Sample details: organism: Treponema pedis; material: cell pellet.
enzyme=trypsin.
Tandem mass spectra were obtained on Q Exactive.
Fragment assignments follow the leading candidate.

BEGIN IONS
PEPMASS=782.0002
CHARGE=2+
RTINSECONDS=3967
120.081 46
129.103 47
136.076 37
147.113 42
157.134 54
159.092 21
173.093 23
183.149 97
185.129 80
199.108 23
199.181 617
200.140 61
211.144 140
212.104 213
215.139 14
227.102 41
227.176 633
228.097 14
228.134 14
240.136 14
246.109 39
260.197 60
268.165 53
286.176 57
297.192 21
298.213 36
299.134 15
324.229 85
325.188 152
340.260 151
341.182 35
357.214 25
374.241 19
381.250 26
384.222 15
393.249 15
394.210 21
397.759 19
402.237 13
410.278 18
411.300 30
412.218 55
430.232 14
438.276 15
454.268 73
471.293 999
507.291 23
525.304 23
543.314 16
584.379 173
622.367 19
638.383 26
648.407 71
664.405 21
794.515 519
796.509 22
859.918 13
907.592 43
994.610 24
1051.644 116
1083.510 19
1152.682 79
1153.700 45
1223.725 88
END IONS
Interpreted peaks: y1 (147.113); y2 (260.197); y3 (374.241); y4 (471.293); y5 (584.379); y7 (794.515); y7(2+) (397.759); y8 (907.592); y10 (1051.644); y11 (1152.682); y12 (1223.725); b2 (227.176); b3 (340.260); b4 (411.300); y1-H2O (129.103); y3-NH3 (357.214); y4-NH3 (454.268); b7-H2O (638.383); a2 (199.181); internal-LA-CO (157.134); internal-AT (173.093); internal-LP-CO (183.149); internal-LA (185.129); internal-NI-CO (200.140); internal-LP (211.144); internal-PN (212.104); internal-TGS-H2O (228.097); internal-NI (228.134); internal-TGS (246.109); internal-LAT-H2O (268.165); internal-LAT (286.176); internal-ILA (298.213); internal-LPI (324.229); internal-LPN (325.188); internal-PILPNI (648.407)
Peptide: LILATGSLPILPNIK (confidence 99%)
Molecular formula: C74H131N17O19 | Error: +3.3 ppm | Bond coverage: 11 of 14 | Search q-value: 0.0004 | From protein: NADH oxidase (TPE_0842, S5ZYX1)